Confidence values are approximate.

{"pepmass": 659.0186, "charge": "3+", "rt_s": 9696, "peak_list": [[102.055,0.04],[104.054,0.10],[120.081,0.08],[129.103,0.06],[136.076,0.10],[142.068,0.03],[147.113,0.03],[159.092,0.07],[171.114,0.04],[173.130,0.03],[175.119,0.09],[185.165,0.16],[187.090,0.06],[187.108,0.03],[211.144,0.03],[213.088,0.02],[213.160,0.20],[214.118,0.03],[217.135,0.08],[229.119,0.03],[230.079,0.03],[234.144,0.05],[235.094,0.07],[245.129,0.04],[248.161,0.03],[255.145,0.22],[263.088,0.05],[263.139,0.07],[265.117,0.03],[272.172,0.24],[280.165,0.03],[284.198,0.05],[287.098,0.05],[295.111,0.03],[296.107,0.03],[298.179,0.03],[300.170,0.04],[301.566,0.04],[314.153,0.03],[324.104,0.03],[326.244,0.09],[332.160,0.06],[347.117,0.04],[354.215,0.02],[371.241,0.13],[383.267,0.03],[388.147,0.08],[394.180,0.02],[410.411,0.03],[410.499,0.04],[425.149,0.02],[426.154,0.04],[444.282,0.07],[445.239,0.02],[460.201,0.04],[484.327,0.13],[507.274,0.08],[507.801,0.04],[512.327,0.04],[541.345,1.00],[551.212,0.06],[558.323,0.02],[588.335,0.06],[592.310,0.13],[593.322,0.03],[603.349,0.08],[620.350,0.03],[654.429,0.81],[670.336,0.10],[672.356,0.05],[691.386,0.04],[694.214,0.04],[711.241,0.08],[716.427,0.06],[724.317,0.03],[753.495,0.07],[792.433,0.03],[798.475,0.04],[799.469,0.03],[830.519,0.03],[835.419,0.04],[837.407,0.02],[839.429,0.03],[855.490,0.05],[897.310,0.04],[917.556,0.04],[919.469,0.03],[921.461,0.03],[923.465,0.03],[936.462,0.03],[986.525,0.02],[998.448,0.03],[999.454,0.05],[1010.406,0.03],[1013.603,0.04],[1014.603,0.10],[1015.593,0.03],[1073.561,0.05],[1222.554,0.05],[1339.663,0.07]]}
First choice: VLLWC[Carbamidomethyl]YTGNDVLGLVPR
Confidence: 99%
Modifications: carbamidomethylation on C5; Calculated monoisotopic mass: 1974.0397 Da; Explained intensity: 57%; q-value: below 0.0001; From protein: Phytanoyl-CoA dioxygenase (DPMN_145385, A0A9D4F5X2); Position in protein: 77-93; Measured neutral mass: 1974.034 Da; Residues whose order the peaks leave open: V1-L2, G8-D10
Assignments: Y immonium (136.076); W immonium (159.092); internal LG (171.114); y1+ (175.119); a2+ (185.165); b2+ (213.160); internal ND (230.079); y2-NH3+ (255.145); internal YT (265.117); y2+ (272.172); internal LGL (284.198); internal GND (287.098); internal C[Carbamidomethyl]Y-CO (296.107); internal LW (300.170); internal C[Carbamidomethyl]Y (324.104); b3+ (326.244); internal WC[Carbamidomethyl] (347.117); y3-NH3+ (354.215); y3+ (371.241); internal VLGL (383.267); internal TGND (388.147); internal C[Carbamidomethyl]YT (425.149); internal LWC[Carbamidomethyl] (460.201); y4+ (484.327); b4+ (512.327); y5+ (541.345); y6+ (654.429); b5+ (672.356); y7+ (753.495); b6+ (835.419); b7+ (936.462); b10+ (1222.554)

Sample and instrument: Sample species: Dreissena rostriformis bugensis. Digestion of the proteins employed trypsin. Instrument | Q Exactive HF-X.